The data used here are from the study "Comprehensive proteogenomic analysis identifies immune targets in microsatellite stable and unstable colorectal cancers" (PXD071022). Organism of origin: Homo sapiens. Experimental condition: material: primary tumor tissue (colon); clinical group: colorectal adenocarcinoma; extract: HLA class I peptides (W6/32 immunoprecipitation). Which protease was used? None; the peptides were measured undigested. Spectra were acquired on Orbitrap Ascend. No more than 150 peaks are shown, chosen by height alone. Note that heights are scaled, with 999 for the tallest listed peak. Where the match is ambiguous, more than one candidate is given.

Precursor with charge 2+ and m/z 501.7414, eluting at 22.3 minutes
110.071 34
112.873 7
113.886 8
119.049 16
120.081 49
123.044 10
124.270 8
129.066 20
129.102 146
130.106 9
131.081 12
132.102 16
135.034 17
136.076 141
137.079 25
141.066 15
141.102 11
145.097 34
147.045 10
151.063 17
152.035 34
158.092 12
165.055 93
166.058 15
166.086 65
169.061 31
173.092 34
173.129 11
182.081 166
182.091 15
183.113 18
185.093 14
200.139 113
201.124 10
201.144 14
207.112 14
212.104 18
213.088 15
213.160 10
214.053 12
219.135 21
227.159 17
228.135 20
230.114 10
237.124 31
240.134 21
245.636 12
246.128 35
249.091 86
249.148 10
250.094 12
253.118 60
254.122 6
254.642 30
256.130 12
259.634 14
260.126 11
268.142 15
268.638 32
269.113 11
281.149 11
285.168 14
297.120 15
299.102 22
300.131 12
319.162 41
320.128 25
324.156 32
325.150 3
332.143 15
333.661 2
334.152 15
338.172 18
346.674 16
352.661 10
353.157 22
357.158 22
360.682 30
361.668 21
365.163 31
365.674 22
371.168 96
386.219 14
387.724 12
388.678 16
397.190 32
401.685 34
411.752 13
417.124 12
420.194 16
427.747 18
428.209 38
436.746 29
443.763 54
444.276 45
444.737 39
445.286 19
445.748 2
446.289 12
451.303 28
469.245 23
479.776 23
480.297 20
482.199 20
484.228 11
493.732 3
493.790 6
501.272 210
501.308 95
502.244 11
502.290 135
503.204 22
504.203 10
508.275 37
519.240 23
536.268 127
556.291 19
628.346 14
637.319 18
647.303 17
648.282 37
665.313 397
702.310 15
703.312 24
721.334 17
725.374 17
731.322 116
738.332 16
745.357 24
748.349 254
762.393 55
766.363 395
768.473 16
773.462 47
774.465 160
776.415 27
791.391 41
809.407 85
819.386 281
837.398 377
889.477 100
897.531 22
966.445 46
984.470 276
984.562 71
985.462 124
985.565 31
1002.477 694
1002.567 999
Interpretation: QRNHETAF, 0.99
Mods: none | Molecular formula: C42H63N15O14 | Explained intensity: 37% | Backbone bonds with an ion: 5 of 7 | Source protein: Induced myeloid leukemia cell differentiation protein Mcl-1 (MCL1, Q07820) | Organism: Homo sapiens
Marked peaks: Imm-H at 110.071 | Imm-F at 120.081 | y1 at 166.086 | y2 at 237.124 | b4-18^2 at 259.634 | b4-17^2 at 260.126 | b2-17 at 268.142 | b4^2 at 268.638 | b2 at 285.168 | b5-18^2 at 324.156 | y3 at 338.172 | int. NHET at 482.199 | a4 at 508.275 | b4-17 at 519.240 | b4 at 536.268 | a5 at 637.319 | b5-18 at 647.303 | b5-17 at 648.282 | b5 at 665.313 | b6-18 at 748.349 | b6 at 766.363 | a7 at 809.407 | b7-18 at 819.386 | b7 at 837.398 | precursor at 1002.477